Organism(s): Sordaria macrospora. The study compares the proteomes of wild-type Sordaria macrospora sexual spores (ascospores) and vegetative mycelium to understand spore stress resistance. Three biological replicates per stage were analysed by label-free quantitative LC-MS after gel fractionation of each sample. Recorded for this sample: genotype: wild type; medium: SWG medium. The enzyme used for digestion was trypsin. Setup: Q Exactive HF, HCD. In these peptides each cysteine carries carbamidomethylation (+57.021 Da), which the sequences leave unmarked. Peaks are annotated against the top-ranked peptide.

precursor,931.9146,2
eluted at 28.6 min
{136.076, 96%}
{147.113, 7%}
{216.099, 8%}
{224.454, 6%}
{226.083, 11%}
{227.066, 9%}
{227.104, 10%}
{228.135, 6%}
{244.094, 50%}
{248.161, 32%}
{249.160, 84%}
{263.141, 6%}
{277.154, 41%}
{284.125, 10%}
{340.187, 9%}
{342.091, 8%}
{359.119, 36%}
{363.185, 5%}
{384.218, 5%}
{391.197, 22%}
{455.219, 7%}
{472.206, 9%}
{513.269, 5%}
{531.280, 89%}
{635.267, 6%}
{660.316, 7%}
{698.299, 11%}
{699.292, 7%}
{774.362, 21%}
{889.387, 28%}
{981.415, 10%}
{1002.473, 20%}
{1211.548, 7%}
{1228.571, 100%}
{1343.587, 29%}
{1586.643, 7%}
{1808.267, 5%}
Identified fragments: {"y1": 147.113, "y2": 248.161, "y3": 363.185, "y5": 531.280, "y6": 660.316, "y7": 774.362, "y8": 889.387, "y9": 1002.473, "y11": 1228.571, "y12": 1343.587, "b2": 277.154, "b3": 391.197, "b5": 635.267, "y5-H2O": 513.269, "y11-NH3": 1211.548, "a2": 249.160, "internal NE-CO": 216.099, "internal NE-H2O": 226.083, "internal PE": 227.104, "internal LN": 228.135, "internal NE": 244.094, "internal PAD": 284.125, "internal PEL": 340.187, "internal NED": 359.119, "internal LNED": 472.206, "internal PELDNE": 698.299, "Y immonium": 136.076}
Leading candidate: YLNEDPELDNEPADTK (probable, 90%)
Elemental formula: C79H119N19O33
Theoretical neutral mass: 1861.8218 Da
Precursor mass error: -3.8 ppm
Share of listed intensity explained: 92%
Bonds covered: 12 of 15
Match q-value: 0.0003
Observed mass: 1861.815 Da